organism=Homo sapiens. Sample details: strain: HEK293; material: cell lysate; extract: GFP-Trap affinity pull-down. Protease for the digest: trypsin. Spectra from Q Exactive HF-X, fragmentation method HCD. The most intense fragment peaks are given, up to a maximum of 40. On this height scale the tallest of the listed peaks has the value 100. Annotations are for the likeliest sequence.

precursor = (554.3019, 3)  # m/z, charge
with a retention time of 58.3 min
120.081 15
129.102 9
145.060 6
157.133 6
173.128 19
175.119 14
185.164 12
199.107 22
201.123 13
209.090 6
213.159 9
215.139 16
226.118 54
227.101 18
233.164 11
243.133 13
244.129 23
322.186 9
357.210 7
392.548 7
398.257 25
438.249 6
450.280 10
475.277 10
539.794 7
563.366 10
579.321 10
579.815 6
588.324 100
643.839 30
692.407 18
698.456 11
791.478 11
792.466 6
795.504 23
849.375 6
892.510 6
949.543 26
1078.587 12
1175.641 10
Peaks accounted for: 175.12 [y1 +R], 322.19 [y2 +F], 450.28 [y3 +K], 563.37 [y4 +I], 692.41 [y5 +E], 791.48 [y6 +V], 949.54 [y8 +GT], 475.28 [y8++], 1078.59 [y9 +E], 539.79 [y9++], 1175.64 [y10 +P], 588.32 [y10++], 145.06 [b2 +GS], 244.13 [b3 +V], 357.21 [b4 +L], 438.25 [y7-NH3++], 579.32 [y10-H2O++], 579.82 [y10-NH3++], 643.84 [y11-H2O++], 226.12 [b3-H2O], 173.13 [internal-TV-CO], 185.16 [internal-VL-CO], 199.11 [internal-EP-CO], 201.12 [internal-TV], 209.09 [internal-EP-H2O], 213.16 [internal-VL], 215.14 [internal-LE-CO], 227.10 [internal-EP], 243.13 [internal-LE], 120.08 [imm F]
What it could be:
1) GSVLEPEGTVEIKFR, probability 99%
Modifications: none
Theoretical neutral mass: 1659.8832 Da
Precursor error: +0.4 ppm
Intensity explained: 83%
From protein: Acetyl-CoA carboxylase 1 (ACACA, Q13085)
Protein's organism: Homo sapiens
Order taken from the database: G1-S2, G8-T9